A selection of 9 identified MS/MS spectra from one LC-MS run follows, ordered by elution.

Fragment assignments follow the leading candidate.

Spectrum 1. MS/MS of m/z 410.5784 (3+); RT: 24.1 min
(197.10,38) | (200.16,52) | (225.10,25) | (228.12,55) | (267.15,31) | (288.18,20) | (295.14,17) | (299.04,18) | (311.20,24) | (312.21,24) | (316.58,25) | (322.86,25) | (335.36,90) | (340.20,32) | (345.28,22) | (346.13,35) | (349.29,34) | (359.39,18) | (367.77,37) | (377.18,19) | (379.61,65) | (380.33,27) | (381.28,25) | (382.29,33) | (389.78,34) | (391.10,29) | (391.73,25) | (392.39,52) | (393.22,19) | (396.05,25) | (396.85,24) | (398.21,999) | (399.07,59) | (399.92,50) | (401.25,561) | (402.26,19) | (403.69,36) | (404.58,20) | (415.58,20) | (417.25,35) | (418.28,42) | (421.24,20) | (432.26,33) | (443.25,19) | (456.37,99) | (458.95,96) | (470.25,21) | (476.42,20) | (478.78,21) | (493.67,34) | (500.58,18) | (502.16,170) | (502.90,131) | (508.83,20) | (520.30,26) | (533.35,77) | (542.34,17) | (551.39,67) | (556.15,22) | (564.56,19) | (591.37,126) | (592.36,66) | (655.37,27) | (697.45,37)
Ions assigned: 345.28 = y3 +AVR; 432.26 = y4 +S; 533.35 = y5 +T; 502.90 = y10(2+); 697.45 = b7
Sequence: KPGITTVTSAVR (0.98)
Calculated monoisotopic mass: 1228.7139 Da

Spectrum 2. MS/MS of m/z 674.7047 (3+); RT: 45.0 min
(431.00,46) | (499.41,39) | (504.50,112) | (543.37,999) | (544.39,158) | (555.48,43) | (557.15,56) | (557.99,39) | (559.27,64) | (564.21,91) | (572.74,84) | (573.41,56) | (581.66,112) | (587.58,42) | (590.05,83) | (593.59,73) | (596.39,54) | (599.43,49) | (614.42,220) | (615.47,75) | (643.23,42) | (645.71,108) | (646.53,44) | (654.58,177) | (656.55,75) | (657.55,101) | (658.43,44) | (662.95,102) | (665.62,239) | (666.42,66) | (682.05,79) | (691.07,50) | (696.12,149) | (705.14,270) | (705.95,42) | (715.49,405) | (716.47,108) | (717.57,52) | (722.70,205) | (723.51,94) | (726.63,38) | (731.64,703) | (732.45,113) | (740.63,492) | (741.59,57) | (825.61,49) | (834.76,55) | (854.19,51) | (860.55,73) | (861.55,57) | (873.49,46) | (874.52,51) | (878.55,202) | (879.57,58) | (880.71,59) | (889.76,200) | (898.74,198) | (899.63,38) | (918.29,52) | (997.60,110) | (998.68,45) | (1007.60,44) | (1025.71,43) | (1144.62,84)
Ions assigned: 543.37 = y5; 614.42 = y6 +A; 715.49 = y7 +T; 878.55 = y8 +Y; 1025.71 = y9 +F; 898.74 = y16(2+); 997.60 = b9; 499.41 = b9(2+); 1144.62 = b10 +F; 572.74 = b10(2+); 654.58 = b11(2+) +Y; 705.14 = b12(2+) +T; 740.63 = b13(2+) +A; 596.39 = y6-H2O; 860.55 = y8-H2O; 1007.60 = y9-H2O; 504.50 = y9-H2O(2+); 889.76 = y16-H2O(2+); 696.12 = b12-H2O(2+); 731.64 = b13-H2O(2+); 544.39 = y5 M+1; 615.47 = y6 M+1; 716.47 = y7 M+1; 879.57 = y8 M+1; 998.68 = b9 M+1
Sequence: IIQDNKVSVFYTAPTAVR (0.90)
Calculated monoisotopic mass: 2021.0946 Da

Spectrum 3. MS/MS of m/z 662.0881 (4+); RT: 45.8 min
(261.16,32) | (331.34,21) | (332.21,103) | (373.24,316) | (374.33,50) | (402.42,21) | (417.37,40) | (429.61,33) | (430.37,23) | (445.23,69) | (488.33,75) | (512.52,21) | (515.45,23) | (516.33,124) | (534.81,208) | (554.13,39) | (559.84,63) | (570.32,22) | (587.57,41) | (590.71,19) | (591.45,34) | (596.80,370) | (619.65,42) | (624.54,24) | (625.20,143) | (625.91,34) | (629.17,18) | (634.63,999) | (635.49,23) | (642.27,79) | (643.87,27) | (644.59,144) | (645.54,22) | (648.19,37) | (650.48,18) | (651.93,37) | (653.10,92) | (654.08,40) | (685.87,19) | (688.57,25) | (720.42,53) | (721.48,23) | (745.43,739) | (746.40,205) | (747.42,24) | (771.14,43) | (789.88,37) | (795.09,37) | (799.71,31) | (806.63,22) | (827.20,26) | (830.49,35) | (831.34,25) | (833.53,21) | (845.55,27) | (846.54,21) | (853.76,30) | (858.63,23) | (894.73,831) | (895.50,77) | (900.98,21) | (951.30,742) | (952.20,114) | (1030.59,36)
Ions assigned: 745.43 = y7; 534.81 = b10(2+); 795.09 = b14(2+); 596.80 = b16(3+) +AQ; 634.63 = b17(3+) +I; 894.73 = y16(2+) or b16(2+); 951.30 = b17(2+) or y17(2+); 746.40 = y7 M+1
Sequence: KGIDTTKNPIPFEM(ox)AQIPGPEM(ox)AK (0.98)
Calculated monoisotopic mass: 2644.3241 Da

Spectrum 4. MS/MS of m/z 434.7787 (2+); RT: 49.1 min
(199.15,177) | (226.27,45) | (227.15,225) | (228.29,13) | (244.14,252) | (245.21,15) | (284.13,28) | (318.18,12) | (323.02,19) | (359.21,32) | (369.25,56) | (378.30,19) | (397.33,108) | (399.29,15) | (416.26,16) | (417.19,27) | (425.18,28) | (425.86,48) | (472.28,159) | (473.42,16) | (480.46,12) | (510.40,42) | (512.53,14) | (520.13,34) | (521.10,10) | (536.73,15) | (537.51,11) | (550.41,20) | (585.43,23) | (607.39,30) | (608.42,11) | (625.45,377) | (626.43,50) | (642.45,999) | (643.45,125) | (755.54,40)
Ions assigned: 244.14 = y2 +PK; 359.21 = y3 +D; 472.28 = y4 +I; 585.43 = y5 +L; 642.45 = y6 +G; 755.54 = y7 +L; 284.13 = b3 +LLG; 397.33 = b4 +L; 510.40 = b5 +I; 625.45 = b6 +D; 226.27 = y2-H2O; 607.39 = b6-H2O; 199.15 = a2; 227.15 = b2 or y2-NH3; 425.86 = precursor-H2O(2+); 473.42 = y4 M+1; 608.42 = b6-H2O M+1; 626.43 = b6 M+1; 643.45 = y6 M+1
Sequence: LLGLIDPK (0.99)
Calculated monoisotopic mass: 867.5430 Da

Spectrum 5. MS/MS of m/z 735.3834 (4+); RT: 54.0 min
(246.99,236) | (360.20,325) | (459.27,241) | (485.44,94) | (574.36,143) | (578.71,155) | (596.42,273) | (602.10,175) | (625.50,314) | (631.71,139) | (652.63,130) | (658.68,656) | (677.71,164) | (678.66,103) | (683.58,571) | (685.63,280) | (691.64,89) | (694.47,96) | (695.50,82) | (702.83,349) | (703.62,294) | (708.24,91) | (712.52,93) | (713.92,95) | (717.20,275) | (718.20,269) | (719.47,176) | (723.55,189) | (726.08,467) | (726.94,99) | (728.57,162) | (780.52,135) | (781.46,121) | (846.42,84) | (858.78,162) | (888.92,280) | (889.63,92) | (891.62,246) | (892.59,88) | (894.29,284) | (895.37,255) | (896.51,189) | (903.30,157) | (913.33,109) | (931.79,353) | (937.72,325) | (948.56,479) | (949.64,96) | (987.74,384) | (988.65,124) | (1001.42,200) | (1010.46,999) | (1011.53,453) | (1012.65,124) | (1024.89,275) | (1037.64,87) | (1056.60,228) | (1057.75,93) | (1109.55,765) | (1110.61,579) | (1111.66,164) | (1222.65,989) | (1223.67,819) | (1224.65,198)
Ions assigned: 728.57 = y6; 891.62 = y7 +Y; 948.56 = y8 +G; 602.10 = b12(2+); 903.30 = b18(2+); 1024.89 = b21(2+) +SVG; 683.58 = b21(3+); 937.72 = y27(3+) or b19-H2O(2+); 892.59 = y7 M+1; 949.64 = y8 M+1
Sequence: KPMPDIAAAHGIPYVATASVGYPQDIQK (0.90)
Calculated monoisotopic mass: 2937.5059 Da

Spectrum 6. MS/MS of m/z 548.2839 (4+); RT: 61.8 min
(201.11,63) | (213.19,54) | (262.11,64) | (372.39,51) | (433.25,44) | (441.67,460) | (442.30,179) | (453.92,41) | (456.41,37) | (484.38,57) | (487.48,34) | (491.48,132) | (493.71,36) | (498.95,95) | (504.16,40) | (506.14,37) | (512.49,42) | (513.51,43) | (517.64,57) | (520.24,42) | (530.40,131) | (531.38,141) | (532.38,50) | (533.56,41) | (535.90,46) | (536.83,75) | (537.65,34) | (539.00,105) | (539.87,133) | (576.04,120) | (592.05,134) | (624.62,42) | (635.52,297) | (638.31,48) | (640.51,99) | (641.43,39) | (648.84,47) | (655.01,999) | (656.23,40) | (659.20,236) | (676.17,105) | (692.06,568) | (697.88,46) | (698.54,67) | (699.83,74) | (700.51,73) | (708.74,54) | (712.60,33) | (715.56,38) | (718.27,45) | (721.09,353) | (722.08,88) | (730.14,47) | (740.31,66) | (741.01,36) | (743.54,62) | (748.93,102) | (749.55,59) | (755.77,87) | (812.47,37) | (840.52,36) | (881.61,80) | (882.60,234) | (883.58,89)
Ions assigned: 635.52 = y5; 640.51 = y13(2+); 676.17 = y14(2+) +A; 840.52 = b8; 576.04 = y12(2+) or b12-H2O(2+); 655.01 = y20(3+) or b14-H2O(2+)
Sequence: DIPDTVAQAEGAASAASIPIHR (0.99)
Calculated monoisotopic mass: 2189.1077 Da

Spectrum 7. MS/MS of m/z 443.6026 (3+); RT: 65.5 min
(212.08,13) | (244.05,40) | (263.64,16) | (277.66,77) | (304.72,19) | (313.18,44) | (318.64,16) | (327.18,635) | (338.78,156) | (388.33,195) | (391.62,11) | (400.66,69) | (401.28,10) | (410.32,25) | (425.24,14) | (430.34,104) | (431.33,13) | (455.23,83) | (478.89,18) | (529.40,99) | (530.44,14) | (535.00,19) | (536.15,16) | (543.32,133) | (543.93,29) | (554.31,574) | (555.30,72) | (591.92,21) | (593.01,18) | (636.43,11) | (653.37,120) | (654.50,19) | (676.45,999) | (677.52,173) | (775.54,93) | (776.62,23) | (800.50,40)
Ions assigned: 430.34 = y4; 529.40 = y5 +V; 676.45 = y6 +F; 338.78 = y6(2+); 775.54 = y7 +V; 388.33 = y7(2+); 543.32 = y10(2+) +PNV; 244.05 = b3 +SGV; 455.23 = b5 +PN; 554.31 = b6 +V; 277.66 = b6(2+); 653.37 = b7 +V; 327.18 = b7(2+); 800.50 = b8 +F; 400.66 = b8(2+); 591.92 = b12(2+); 313.18 = a4; 431.33 = y4 M+1; 530.44 = y5 M+1; 555.30 = b6 M+1; 654.50 = b7 M+1; 677.52 = y6 M+1; 776.62 = y7 M+1
Sequence: SGVPNVVFVGLLK (0.99)
Calculated monoisotopic mass: 1327.7864 Da

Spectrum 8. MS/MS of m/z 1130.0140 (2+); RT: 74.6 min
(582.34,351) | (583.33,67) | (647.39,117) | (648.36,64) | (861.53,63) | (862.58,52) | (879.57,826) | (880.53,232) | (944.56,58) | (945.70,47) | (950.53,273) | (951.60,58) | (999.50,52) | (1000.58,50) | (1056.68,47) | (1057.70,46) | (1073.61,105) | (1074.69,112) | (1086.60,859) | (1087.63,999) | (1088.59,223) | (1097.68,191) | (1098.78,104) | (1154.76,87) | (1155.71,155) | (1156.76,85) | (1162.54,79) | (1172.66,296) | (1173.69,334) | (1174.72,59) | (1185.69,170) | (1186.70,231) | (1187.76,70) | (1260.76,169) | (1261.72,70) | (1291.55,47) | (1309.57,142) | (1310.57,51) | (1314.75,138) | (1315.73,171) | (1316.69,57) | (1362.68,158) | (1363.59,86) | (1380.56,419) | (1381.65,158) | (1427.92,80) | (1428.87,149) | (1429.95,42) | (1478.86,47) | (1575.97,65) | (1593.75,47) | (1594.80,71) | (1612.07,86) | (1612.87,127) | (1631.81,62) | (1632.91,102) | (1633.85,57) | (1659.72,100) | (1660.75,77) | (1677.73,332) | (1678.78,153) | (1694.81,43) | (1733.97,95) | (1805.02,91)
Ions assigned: 582.34 = y4; 879.57 = y7 +PSI; 950.53 = y8 +A; 1097.68 = y9 +F; 1260.76 = y10 +Y; 1478.86 = y12 +SM; 1593.75 = y13 +D; 1694.81 = y14 +T; 999.50 = b8; 1162.54 = b9 +Y; 1309.57 = b10 +F; 1380.56 = b11 +A; 1677.73 = b14 +PSI; 861.53 = y7-H2O; 1291.55 = b10-H2O; 1659.72 = b14-H2O; 583.33 = y4 M+1; 880.53 = y7 M+1; 951.60 = y8 M+1; 1098.78 = y9 M+1; 1261.72 = y10 M+1; 1310.57 = b10 M+1; 1381.65 = b11 M+1; 1678.78 = b14 M+1
Sequence: YSQWTDSMYFAPSIPYFR (0.90)
Calculated monoisotopic mass: 2258.0143 Da

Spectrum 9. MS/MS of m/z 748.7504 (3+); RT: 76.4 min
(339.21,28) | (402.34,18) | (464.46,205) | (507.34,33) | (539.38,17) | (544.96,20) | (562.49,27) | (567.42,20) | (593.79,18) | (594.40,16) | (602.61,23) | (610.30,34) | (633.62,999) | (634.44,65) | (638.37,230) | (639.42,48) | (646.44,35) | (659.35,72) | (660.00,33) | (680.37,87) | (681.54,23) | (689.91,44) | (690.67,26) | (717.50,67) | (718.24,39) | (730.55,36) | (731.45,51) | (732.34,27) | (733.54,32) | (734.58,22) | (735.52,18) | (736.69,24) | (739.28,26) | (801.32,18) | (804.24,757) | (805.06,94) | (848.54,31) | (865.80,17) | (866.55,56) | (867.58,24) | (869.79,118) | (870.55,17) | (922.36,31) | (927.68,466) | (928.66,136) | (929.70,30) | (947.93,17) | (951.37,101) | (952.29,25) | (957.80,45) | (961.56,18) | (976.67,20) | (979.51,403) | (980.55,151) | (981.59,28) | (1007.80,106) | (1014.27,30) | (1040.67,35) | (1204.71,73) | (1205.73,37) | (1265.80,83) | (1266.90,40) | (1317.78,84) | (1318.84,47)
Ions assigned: 402.34 = y4; 646.44 = y6 +ML; 717.50 = y7 +A; 927.68 = y9 +PI; 464.46 = y9(2+); 1265.80 = y12 +PQL; 633.62 = y12(2+); 689.91 = y13(2+) +I; 804.24 = y15(2+) +PM; 869.79 = y16(2+) +M; 951.37 = y17(2+) +Y; 1007.80 = y18(2+) +L; 507.34 = b4; 638.37 = b5 +M; 866.55 = b7 +PM; 979.51 = b8 +I; 1204.71 = b10 +PQ; 1317.78 = b11 +L; 659.35 = b11(2+); 957.80 = b17(2+); 1014.27 = b18(2+) +I; 848.54 = b7-H2O; 639.42 = b5 M+1; 867.58 = b7 M+1; 928.66 = y9 M+1; 980.55 = b8 M+1; 1205.73 = b10 M+1; 1266.90 = y12 M+1; 1318.84 = b11 M+1
Sequence: VMLYMPMIPQLPIAMLAIAK (0.99)
Calculated monoisotopic mass: 2243.2318 Da

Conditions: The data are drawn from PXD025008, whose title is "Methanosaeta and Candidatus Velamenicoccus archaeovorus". Sample conditions: run type: fraction series; organism: Methanosaeta and Candidatus Velamenicoccus archaeovorus (enrichment culture); material: cells; medium: methanogenic medium with limonene as carbon source; fraction: gel slice 10. The protein sample was treated with trypsin for digestion. How were the spectra acquired? On LTQ Orbitrap Velos, using CID. MS2 resolution: low (0.5 m/z tolerance).